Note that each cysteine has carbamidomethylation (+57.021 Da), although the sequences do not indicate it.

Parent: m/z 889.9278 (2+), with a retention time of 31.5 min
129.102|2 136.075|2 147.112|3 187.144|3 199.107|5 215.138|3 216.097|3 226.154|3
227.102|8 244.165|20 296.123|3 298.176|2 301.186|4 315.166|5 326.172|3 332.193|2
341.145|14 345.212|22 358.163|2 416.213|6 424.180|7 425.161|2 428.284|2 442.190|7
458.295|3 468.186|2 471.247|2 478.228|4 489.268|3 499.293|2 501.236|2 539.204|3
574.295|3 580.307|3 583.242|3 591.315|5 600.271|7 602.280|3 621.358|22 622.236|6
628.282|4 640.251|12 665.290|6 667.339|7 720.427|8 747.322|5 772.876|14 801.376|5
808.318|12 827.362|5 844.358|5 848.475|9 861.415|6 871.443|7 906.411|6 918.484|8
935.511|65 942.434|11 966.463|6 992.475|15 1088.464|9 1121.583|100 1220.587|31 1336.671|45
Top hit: ESPENTWSQVYITPK
Estimated probability: 90%
Monoisotopic mass: 1777.8523 Da
Mass error: -6.3 ppm
Bond coverage: 10 of 14
Protein match: Protein transport protein SEC13 (PPAR00522_LOCUS17943, A0A7S0YNX3)
Residues: 86-100
Order not shown by the fragments: E1-E4, N5-T6
Fragment assignments: [(129.102, "y1-H2O+"), (136.075, "imm Y"), (147.112, "y1+"), (187.144, "int. IT-CO"), (199.107, "int. TP"), (215.138, "int. IT"), (216.097, "int. NT"), (226.154, "y2-H2O+"), (227.102, "int. PE"), (244.165, "y2+"), (296.123, "b3-H2O+"), (315.166, "int. SQV"), (341.145, "int. PEN"), (345.212, "y3+"), (425.161, "b4-H2O+"), (442.190, "int. PENT"), (458.295, "y4+"), (478.228, "int. SQVY"), (539.204, "b5-H2O+"), (621.358, "y5+"), (640.251, "b6-H2O+"), (720.427, "y6+"), (772.876, "y13-H2O++"), (844.358, "b7+"), (848.475, "y7+"), (918.484, "y8-NH3+"), (935.511, "y8+"), (1121.583, "y9+"), (1336.671, "y11+")]

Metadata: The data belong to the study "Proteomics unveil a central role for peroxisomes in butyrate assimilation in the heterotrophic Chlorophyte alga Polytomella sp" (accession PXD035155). Species: Polytomella sp. SAG 198.80. Recorded for this sample: strain: SAG 198.80; material: cells; medium: HBP medium with butyrate (1 gC/L); time: exponential growth phase. Protein digestion was performed with trypsin. The instrument in this experiment was Q Exactive HF.